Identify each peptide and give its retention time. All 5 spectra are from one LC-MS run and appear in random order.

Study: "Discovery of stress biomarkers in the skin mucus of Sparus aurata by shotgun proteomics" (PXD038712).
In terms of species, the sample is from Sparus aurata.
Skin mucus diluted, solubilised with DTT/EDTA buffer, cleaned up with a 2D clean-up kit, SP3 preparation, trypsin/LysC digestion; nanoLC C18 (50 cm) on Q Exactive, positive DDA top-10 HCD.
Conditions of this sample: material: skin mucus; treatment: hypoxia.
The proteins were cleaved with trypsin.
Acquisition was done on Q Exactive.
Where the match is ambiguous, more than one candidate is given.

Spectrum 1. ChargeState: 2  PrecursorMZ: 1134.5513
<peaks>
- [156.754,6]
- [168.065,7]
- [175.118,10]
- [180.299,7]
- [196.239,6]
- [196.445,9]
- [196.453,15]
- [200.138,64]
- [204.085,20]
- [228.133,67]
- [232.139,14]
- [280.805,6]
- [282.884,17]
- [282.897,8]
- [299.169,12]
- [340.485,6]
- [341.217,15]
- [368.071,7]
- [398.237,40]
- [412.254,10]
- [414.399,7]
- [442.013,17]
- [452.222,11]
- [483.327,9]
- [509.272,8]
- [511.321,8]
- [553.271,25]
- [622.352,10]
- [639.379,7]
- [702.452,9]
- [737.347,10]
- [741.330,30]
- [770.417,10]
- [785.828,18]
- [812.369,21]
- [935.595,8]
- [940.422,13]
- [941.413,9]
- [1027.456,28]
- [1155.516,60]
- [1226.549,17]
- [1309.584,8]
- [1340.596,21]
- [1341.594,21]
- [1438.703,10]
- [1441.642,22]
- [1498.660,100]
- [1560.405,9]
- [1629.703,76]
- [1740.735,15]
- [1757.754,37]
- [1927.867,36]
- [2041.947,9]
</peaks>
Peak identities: {"175.118": "y1 +R", "232.139": "y2 +G", "452.222": "y4 +GY", "553.271": "y5 +T", "741.330": "y7 +GM", "812.369": "y8 +A", "940.422": "y9 +Q", "1027.456": "y10 +S", "1155.516": "y12 +GA", "1226.549": "y13 +A", "1340.596": "y14 +N", "1441.642": "y15 +T", "1498.660": "y16 +G", "1629.703": "y17 +M", "1757.754": "y18 +Q", "1927.867": "y20 +GL", "228.133": "b2 +NI", "341.217": "b3 +I", "398.237": "b4 +G", "511.321": "b5 +L", "639.379": "b6 +Q", "770.417": "b7 +M", "1740.735": "y18-NH3", "622.352": "b6-NH3", "1438.703": "b15-H2O", "200.138": "a2", "483.327": "a5", "299.169": "int(GLQ)", "412.254": "int(IGLQ)", "1341.594": "y14 M+1"}
Putative peptide: NIIGLQMGTNAGASQAGMTGYGR
Est. probability: 99%
Alternative assignments: none found
Recorded at 112.2 min

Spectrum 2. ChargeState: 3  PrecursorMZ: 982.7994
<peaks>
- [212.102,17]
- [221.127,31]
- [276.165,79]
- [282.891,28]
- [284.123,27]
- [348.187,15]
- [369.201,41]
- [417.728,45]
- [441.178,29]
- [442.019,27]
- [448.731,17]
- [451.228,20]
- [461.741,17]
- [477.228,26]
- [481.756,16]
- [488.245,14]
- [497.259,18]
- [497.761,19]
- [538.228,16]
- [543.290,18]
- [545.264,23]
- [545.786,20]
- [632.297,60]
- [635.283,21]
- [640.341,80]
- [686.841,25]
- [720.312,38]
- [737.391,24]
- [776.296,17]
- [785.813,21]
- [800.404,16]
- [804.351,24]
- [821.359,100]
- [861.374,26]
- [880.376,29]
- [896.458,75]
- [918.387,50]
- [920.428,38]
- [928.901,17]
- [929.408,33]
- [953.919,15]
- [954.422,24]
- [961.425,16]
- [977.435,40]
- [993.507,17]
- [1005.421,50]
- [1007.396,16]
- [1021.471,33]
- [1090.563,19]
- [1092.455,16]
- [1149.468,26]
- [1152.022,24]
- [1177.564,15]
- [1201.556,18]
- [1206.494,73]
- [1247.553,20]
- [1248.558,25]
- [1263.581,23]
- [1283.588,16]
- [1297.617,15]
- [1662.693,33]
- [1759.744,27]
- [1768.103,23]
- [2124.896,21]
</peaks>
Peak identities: {"276.165": "y2 +TR", "488.245": "y4 +PD", "545.264": "y5 +G", "632.297": "y6 +S", "804.351": "y8 +GD", "861.374": "y9 +G", "918.387": "y10 +G", "1005.421": "y11 +S", "1092.455": "y12 +S", "1149.468": "y13 +G", "1206.494": "y14 +G", "1662.693": "y18", "1759.744": "y19 +P", "880.376": "y19++", "928.901": "y20++ +P", "977.435": "y21++ +P", "1248.558": "y27++", "451.228": "b6", "896.458": "b11", "993.507": "b12 +P", "1090.563": "b13 +P", "441.178": "int(PPMD)", "538.228": "int(PPPMD)", "543.290": "int(PPPPPG)", "635.283": "int(PPPPMD)", "929.408": "y20++ M+1"}
Putative peptide: AGGAPPPPPPGPPPPPMDLGGSSGGGDSGPDTR
Est. probability: 99%
Alternative assignments: none found
Recorded at 89.2 min

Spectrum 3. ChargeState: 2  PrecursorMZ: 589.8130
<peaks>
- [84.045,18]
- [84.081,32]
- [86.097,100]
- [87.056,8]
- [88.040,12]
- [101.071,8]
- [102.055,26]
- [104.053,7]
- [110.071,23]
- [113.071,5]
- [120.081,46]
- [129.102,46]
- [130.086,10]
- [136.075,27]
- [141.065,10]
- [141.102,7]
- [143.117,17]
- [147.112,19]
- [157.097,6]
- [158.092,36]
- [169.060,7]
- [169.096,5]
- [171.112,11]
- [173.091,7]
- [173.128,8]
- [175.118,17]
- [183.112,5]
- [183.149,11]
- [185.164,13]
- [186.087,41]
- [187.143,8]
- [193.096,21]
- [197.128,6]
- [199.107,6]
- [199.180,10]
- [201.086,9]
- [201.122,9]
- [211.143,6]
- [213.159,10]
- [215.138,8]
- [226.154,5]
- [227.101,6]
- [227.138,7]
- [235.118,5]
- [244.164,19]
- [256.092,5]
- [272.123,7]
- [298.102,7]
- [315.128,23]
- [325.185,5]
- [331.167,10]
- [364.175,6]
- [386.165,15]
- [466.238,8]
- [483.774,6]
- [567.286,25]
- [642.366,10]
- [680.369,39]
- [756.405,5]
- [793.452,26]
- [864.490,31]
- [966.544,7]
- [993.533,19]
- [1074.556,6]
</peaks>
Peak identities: {"175.118": "y1 +R", "466.238": "y4 +SGF", "567.286": "y5 +T", "680.369": "y6 +L", "793.452": "y7 +I", "864.490": "y8 +A", "993.533": "y9 +E", "186.087": "b2 +NA", "315.128": "b3 +E", "386.165": "b4 +A", "169.060": "b2-NH3", "298.102": "b3-NH3", "87.056": "a1", "158.092": "a2", "173.091": "int(AE-CO)", "187.143": "int(LT-CO)", "197.128": "int(LT-H2O)", "201.086": "int(AE)", "215.138": "int(LT)", "272.123": "int(AEA)", "84.045": "Imm-E-H2O", "86.097": "Imm-L/I", "102.055": "Imm-E", "120.081": "Imm-F"}
Putative peptide: NAEAILTSGFR
Est. probability: 99%
Alternative assignments: none found
Recorded at 88.7 min

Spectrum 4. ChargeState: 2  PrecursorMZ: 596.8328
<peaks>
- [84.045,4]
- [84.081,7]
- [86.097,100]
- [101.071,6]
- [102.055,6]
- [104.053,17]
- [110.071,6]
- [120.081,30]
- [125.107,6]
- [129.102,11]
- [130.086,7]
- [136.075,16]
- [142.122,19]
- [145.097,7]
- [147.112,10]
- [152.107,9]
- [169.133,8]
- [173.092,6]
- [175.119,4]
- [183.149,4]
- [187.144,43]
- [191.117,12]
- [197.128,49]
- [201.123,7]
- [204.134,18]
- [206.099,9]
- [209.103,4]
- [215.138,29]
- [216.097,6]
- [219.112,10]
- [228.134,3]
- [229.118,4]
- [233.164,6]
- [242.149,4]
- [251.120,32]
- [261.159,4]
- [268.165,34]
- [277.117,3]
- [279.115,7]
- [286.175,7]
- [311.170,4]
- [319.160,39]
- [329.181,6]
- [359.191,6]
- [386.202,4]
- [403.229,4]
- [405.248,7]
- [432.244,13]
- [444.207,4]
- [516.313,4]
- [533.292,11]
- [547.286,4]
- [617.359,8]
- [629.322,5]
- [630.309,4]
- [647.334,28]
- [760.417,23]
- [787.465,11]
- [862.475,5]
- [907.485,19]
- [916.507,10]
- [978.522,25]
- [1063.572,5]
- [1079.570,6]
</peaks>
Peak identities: {"147.112": "y1 +K", "204.134": "y2 +G", "319.160": "y3 +N[+0.9840]", "432.244": "y4 +L", "533.292": "y5 +T", "647.334": "y6 +N", "760.417": "y7 +I", "907.485": "y8 +F", "978.522": "y9 +A", "1079.570": "y10 +T", "215.138": "b2 +LT", "286.175": "b3 +A", "129.102": "y1-H2O", "130.086": "y1-NH3", "629.322": "y6-H2O", "630.309": "y6-NH3", "197.128": "b2-H2O", "268.165": "b3-H2O", "187.144": "a2", "145.097": "int(TA-CO)", "173.092": "int(TA)", "191.117": "int(AF-CO)", "201.123": "int(LN[+0.9840]-CO)", "216.097": "int(NT)", "219.112": "int(AF)", "228.134": "int(IN)", "229.118": "int(LN[+0.9840])", "233.164": "int(FI-CO)", "261.159": "int(FI)", "311.170": "int(INT-H2O)", "329.181": "int(INT)", "444.207": "int(NTLN[+0.9840])", "84.081": "Imm-K-NH3", "86.097": "Imm-L/I", "120.081": "Imm-F"}
Putative peptide: LTAFINTLN[+0.9840]GK
Est. probability: 99%
Alternative assignments: none found
Recorded at 86.9 min

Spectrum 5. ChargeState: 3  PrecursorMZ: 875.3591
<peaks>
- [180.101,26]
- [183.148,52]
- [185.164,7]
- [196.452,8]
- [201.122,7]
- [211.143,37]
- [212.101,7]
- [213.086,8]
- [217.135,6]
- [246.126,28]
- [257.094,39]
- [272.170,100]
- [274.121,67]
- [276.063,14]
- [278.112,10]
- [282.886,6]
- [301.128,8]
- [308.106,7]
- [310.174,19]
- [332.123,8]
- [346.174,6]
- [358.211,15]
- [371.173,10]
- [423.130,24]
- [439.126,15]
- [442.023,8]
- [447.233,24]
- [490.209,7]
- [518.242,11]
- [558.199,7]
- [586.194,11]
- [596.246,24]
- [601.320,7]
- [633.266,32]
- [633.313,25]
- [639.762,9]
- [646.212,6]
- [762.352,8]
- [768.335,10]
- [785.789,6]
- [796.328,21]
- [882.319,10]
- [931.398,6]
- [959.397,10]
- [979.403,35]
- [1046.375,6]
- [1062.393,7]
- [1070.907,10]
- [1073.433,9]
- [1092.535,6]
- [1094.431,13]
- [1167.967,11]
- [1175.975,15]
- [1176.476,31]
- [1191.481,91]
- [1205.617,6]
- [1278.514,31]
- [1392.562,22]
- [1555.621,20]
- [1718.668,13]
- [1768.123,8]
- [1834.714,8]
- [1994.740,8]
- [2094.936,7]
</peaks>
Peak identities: {"310.174": "y2 +YK", "447.233": "y3 +H", "633.313": "y4 +W", "762.352": "y5 +E", "979.403": "y7 +GC[+57.0215]", "490.209": "y7++", "1094.431": "y8 +D", "1191.481": "y9 +P", "596.246": "y9++", "1278.514": "y10 +S", "639.762": "y10++", "1392.562": "y11 +N", "1555.621": "y12 +Y", "1718.668": "y13 +Y", "1070.907": "y16++ +FC[+57.0215]D", "1175.975": "y18++ +PI", "274.121": "b2 +LC[+57.0215]", "371.173": "b3 +P", "1062.393": "y16-NH3++", "246.126": "a2", "183.148": "int(PI-CO)", "211.143": "int(PI)", "213.086": "int(PD)", "276.063": "int(C[+57.0215]D)", "278.112": "int(YN)", "301.128": "int(HY)", "308.106": "int(FC[+57.0215])", "358.211": "int(PIF)", "423.130": "int(FC[+57.0215]D)", "439.126": "int(C[+57.0215]DY)", "518.242": "int(C[+57.0215]PIF)", "586.194": "int(FC[+57.0215]DY)", "633.266": "int(PIFC[+57.0215]D)", "796.328": "int(PIFC[+57.0215]DY)", "1176.476": "y18++ M+1"}
Putative peptide: LC[+57.0215]PIFC[+57.0215]DYYNSPDGC[+57.0215]EWHYK
Est. probability: 99%
Alternative assignments: none found
Recorded at 127.9 min